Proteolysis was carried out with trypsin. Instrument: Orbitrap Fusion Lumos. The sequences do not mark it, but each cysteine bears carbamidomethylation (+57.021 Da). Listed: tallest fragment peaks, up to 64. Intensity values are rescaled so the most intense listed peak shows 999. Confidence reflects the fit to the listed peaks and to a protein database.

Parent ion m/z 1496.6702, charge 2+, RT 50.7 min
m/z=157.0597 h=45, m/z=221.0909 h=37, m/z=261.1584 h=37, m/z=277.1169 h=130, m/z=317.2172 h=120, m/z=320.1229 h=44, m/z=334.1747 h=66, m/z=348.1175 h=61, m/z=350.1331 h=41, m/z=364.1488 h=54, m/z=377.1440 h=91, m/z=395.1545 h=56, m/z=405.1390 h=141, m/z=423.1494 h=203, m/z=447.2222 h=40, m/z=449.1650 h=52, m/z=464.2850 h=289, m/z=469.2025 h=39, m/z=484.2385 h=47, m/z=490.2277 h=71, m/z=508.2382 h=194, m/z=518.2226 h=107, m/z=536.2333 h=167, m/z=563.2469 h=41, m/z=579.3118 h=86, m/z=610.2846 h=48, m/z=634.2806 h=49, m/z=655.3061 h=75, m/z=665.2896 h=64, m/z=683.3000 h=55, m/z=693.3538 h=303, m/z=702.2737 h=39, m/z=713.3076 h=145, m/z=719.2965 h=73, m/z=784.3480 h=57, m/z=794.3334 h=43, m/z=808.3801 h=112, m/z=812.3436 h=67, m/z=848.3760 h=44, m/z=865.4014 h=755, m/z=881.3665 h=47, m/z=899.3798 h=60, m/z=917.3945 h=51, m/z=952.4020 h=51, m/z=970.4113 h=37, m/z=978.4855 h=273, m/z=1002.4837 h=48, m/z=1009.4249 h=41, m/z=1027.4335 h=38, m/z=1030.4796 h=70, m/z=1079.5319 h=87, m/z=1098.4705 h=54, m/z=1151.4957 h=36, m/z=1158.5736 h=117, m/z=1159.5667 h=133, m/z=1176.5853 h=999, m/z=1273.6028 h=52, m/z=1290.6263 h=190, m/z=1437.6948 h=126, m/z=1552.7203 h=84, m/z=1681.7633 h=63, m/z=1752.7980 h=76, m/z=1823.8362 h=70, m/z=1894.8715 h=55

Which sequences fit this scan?
N[Deamidated]SYGIFESAGAAAAEDFNPTLGDNDFGIK
Match confidence: very high, 99%
Other contenders: -

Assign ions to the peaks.
317.2172 (y3), 464.2850 (y4), 579.3118 (y5), 693.3538 (y6), 808.3801 (y7), 865.4014 (y8), 978.4855 (y9), 1079.5319 (y10), 1176.5853 (y11), 1290.6263 (y12), 1437.6948 (y13), 1552.7203 (y14), 1681.7633 (y15), 1752.7980 (y16), 1823.8362 (y17), 1894.8715 (y18), 423.1494 (b4), 536.2333 (b5), 683.3000 (b6), 812.3436 (b7), 899.3798 (b8), 970.4113 (b9), 1027.4335 (b10), 1098.4705 (b11), 848.3760 (y8-NH3), 1158.5736 (y11-H2O), 1159.5667 (y11-NH3), 1273.6028 (y12-NH3), 348.1175 (b3-H2O), 405.1390 (b4-H2O), 518.2226 (b5-H2O), 665.2896 (b6-H2O), 794.3334 (b7-H2O), 881.3665 (b8-H2O), 952.4020 (b9-H2O), 1009.4249 (b10-H2O), 1151.4957 (b12-H2O), 395.1545 (a4), 508.2382 (a5), 655.3061 (a6), 784.3480 (a7), 221.0909 (internal-YG), 261.1584 (internal-IF), 277.1169 (internal-FE), 320.1229 (internal-DFG), 334.1747 (internal-YGI), 364.1488 (internal-FES), 377.1440 (internal-DFN), 447.2222 (internal-GIFE), 484.2385 (internal-PTLGD)

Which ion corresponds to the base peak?
The peak at m/z 1176.5853 comes from y11, that is, the last 11 residues (PTLGDNDFGIK), charge 1+.

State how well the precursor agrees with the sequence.
The calculated m/z comes out at 1496.6778, for an error of -5.1 ppm.

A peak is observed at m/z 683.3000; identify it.
m/z 683.3000 corresponds to b6, i.e. the first 6 residues (NSYGIF), charge 1+.

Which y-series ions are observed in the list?
y3, y4, y5, y6, y7, y8, y9, y10, y11, y12, y13, y14, y15, y16, y17 and y18.